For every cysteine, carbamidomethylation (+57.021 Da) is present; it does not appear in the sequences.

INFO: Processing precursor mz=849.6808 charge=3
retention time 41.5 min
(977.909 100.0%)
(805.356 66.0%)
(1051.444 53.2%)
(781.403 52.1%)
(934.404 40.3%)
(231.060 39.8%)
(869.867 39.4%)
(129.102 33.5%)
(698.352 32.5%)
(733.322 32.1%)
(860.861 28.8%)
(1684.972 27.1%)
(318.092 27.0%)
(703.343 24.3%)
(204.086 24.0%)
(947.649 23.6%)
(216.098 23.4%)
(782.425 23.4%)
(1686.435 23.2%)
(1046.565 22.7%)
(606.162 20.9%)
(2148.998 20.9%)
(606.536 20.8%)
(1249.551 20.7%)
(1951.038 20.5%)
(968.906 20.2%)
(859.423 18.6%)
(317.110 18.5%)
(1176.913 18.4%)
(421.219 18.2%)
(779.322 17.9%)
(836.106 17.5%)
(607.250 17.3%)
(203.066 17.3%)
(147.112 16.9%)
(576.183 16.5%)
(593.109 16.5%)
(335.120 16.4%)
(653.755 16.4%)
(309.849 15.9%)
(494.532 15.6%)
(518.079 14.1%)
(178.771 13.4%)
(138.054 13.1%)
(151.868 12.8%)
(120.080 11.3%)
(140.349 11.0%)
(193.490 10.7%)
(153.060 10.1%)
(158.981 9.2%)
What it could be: {"DDSQFSEEGSSECTERPPCTTK": "secure, 99%"}
Modifications: only the fixed ones
Chemical formula: C100H155N29O45S2
Calculated monoisotopic mass: 2546.0173 Da
Error: +1.3 ppm
Share of listed intensity explained: 51%
Bonds covered: 11 of 21
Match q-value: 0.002
Organism: Homo sapiens
Neutral mass: 2546.021 Da
Order not shown by the fragments: G9-S10, S11-E12, C13-R16, P17-T21
Fragment matches:
120.080: imm F
129.102: y1-H2O
147.112: y1
203.066: a2
216.098: int(SQ)
231.060: b2
318.092: b3
421.219: y7-H2O²⁺
576.183: b5-NH3
703.343: y6
733.322: y12²⁺
805.356: y14²⁺
860.861: y15-H2O²⁺
869.867: y15²⁺
934.404: y16²⁺
968.906: y17-H2O²⁺
977.909: y17²⁺
1051.444: y18²⁺
1249.551: y10

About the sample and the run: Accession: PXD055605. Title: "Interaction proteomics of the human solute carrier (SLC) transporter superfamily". Sample: Homo sapiens. Doxycycline-induced (1 µg/mL, 24 h) tagged SLC in HEK 293 cells; NP-40 lysis, StrepTactin pulldown, SDS elution, SP3 trypsin/Lys-C digestion, C18 stage-tip; label-free nano-LC-MS/MS on Q Exactive with 50 cm C18 column. Experimental condition: strain: HEK 293 Jump In T-REx; material: cells; genotype: overexpression of strep-HA-tagged SLC15A3; treatment: doxycycline induction; dose: 1 µg/mL doxycycline; time: 24 h induction; medium: high-glucose DMEM with 10% FBS; extract: StrepTactin affinity purification. The protease used was trypsin. Spectra from Q Exactive, fragmentation method HCD.